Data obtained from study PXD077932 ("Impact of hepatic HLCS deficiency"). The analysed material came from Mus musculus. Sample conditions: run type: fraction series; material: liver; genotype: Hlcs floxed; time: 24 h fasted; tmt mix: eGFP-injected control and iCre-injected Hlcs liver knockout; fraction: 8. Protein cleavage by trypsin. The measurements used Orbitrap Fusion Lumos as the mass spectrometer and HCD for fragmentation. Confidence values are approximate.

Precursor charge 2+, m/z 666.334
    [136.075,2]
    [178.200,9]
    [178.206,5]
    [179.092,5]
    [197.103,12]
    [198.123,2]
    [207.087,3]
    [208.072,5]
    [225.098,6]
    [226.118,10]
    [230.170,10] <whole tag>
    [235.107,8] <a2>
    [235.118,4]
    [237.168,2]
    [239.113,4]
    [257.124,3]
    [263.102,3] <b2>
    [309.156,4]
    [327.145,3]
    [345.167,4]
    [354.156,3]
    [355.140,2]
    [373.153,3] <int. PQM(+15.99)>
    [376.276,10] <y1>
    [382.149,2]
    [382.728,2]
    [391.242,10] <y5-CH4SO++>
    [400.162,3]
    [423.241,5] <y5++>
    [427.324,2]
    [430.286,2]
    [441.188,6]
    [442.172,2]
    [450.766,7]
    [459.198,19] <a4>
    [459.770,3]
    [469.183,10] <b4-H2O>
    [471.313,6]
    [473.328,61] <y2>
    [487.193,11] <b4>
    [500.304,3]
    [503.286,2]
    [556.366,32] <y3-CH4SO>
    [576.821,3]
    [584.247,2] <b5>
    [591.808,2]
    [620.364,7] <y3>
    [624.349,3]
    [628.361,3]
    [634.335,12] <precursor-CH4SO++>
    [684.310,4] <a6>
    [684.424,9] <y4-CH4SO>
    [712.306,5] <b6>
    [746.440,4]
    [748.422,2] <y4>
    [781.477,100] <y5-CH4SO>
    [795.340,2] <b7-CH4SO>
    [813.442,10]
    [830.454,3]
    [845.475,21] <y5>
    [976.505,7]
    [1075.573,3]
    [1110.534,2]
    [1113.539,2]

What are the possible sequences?
DFSHPQM(+15.99)PK(+229.16)
Probability correct: 0.98
Alternative assignments: -

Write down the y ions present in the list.
y1, y2, y3, y4 and y5.